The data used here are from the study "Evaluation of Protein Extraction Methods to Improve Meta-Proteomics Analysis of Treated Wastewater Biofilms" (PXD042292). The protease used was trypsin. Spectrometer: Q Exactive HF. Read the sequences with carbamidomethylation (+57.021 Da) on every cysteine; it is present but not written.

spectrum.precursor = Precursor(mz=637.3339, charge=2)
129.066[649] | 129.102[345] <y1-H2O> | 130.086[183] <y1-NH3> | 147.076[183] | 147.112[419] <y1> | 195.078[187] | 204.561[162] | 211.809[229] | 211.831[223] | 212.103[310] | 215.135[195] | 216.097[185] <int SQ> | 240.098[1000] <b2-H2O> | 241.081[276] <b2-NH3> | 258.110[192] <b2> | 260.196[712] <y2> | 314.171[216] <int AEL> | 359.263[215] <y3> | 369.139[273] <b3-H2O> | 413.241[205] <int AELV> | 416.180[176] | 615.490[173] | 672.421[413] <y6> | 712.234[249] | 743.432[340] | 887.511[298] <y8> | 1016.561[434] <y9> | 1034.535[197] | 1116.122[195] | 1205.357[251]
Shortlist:
- EQESQAELVIK - 0.99
Modified residues: none | Calculated monoisotopic mass: 1272.6561 Da | Precursor mass error: -2.3 ppm | Share of listed intensity explained: 59% | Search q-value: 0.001